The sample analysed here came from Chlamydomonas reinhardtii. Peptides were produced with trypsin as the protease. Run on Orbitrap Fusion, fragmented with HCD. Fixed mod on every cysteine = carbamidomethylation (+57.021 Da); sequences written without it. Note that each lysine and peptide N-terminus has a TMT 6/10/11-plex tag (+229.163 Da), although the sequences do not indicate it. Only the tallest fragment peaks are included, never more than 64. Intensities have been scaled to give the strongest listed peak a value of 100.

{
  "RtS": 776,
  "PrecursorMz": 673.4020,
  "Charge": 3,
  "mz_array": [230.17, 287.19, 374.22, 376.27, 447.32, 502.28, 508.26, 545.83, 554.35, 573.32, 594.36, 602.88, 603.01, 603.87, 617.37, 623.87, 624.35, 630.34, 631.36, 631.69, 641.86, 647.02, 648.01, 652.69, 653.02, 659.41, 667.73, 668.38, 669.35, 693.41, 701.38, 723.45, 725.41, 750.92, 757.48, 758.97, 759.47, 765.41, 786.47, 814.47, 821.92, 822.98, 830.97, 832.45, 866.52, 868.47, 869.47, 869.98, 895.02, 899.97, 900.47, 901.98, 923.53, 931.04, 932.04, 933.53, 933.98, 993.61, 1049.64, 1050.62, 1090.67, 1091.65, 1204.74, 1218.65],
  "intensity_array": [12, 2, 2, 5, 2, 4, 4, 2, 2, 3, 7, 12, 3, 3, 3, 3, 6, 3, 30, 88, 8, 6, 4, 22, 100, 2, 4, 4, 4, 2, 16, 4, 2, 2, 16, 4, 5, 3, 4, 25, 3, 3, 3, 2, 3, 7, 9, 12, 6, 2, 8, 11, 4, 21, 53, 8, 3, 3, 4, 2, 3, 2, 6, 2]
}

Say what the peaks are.
whole tag: 230.17
b1+: 287.19
b2+: 374.22
y1+: 376.27
y2+: 447.32
b3+: 502.28
y9-NH3++: 545.83
y9++: 554.35
b4+: 573.32
y10-NH3++: 594.36
y10++: 602.88
b5+: 630.34
b11++: 631.36
y11++: 659.41
parent-NH3+++: 667.73
b6+: 701.38
y13++: 723.45
b14++: 750.92
y6+: 757.48
y14++: 758.97
y14++ 13C: 759.47
a7+: 786.47
b7+: 814.47
y15++: 822.98
y16++: 866.52
y8-NH3+: 993.61
y9-NH3+: 1090.67
y10+: 1204.74

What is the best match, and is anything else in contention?
GSQAGALPPPRPAAAAK
Certainty: 0.99